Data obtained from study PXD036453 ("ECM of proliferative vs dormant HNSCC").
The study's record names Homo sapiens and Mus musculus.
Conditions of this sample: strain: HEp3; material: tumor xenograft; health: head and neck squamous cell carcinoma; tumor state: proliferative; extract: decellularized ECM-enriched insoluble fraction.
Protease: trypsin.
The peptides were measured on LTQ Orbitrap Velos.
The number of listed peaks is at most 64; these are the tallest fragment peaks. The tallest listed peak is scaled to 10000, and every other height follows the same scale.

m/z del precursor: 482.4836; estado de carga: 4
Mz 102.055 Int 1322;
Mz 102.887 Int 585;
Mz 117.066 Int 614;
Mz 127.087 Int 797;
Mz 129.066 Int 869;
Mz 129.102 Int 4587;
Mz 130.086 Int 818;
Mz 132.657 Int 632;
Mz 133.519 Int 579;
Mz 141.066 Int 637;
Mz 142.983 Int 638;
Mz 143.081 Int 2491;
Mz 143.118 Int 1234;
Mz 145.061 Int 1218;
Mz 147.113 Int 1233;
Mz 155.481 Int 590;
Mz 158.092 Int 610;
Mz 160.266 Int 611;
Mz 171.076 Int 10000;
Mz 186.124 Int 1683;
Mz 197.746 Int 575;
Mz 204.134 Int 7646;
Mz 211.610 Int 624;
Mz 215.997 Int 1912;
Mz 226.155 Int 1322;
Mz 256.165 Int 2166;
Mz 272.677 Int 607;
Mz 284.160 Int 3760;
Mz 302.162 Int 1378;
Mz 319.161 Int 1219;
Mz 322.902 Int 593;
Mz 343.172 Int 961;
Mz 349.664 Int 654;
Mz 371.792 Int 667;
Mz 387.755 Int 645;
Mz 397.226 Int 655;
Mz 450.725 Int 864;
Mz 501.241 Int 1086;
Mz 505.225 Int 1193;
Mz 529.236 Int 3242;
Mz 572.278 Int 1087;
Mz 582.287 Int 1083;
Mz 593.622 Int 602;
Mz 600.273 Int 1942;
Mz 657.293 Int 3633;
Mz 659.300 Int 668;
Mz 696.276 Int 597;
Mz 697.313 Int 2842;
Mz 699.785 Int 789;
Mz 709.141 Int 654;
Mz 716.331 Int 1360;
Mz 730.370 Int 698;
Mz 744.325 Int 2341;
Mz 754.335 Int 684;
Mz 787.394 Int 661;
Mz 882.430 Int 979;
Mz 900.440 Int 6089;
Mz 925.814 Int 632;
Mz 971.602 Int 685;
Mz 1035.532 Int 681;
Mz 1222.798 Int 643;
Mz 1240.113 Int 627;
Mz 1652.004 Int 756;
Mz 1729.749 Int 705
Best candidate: GERGEAGSP(ox)GIP(ox)GPKGEDGK (fair)
Measured neutral mass: 1925.905 Da
Identified fragments:
y2 204.134
y9 900.440
y1-H2O 129.102
int(P(ox)GI) 284.160
b7 657.293
b5 529.236
b8 744.325
b6 600.273
y2-H2O 186.124
a8 716.331
imm. E 102.055
y1 147.113
y3 319.161
y5 505.225
a6 572.278
a5 501.241
int(P(ox)GPKGE) 582.287
y9-H2O 882.430
b3 343.172
y9++ 450.725
y1-NH3 130.086
y7 730.370
y8 787.394